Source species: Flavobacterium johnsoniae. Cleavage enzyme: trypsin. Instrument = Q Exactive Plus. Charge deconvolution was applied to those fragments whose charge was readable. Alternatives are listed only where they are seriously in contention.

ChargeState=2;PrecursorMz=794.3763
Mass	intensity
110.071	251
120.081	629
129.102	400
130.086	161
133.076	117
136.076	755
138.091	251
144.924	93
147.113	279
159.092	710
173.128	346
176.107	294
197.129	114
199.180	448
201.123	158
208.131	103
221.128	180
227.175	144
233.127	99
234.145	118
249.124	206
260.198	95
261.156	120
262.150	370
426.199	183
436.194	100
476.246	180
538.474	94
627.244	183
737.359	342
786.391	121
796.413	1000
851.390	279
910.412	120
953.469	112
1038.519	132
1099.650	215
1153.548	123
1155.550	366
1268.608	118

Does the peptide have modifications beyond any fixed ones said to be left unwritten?
No, none.

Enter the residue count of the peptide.
Residues: 13.

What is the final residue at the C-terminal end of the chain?
Lysine (K)

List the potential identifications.
FTWDSTINFSQNK - firm

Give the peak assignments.
- y1, 147.113
- y2, 261.156
- y4, 476.246
- y6, 737.359
- y9, 1038.519
- y10, 1153.548
- b2, 249.124
- b7, 851.390
- y1-H2O, 129.102
- y1-NH3, 130.086
- a2, 221.128
- imm(F), 120.081
- imm(W), 159.092

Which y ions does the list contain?
y1, y2, y4, y6, y9 and y10.